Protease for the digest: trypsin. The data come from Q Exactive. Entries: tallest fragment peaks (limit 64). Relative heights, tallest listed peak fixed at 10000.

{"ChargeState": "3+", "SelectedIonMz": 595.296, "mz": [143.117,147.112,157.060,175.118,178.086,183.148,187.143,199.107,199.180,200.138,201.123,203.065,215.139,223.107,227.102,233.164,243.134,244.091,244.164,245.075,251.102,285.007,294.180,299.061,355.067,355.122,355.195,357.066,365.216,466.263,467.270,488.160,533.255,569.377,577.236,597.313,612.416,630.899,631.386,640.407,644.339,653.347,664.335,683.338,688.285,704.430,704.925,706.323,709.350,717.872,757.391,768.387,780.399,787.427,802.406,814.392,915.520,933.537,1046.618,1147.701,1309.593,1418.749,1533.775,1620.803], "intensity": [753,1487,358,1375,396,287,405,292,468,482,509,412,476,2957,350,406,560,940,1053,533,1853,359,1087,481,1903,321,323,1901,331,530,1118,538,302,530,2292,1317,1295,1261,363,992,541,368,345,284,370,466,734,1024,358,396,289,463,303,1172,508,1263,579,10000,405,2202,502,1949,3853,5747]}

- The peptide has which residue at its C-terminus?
  Lysine, i.e. K.

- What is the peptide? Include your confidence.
  YSDEENLPEKLTAFK
Estimated probability: 99%

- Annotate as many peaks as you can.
  147.112 -> y1 | 294.180 -> y2 | 365.216 -> y3 | 466.263 -> y4 | 933.537 -> y8 | 467.270 -> y8^2+ | 1046.618 -> y9 | 1418.749 -> y12 | 1533.775 -> y13 | 1620.803 -> y14 | 251.102 -> b2 | 915.520 -> y8-H2O | 223.107 -> a2 | 187.143 -> internal LT-CO | 199.107 -> internal PE-CO | 203.065 -> internal SD | 215.139 -> internal LT | 227.102 -> internal PE | 244.091 -> internal EN | 245.075 -> internal DE | 355.195 -> internal PEK | 488.160 -> internal DEEN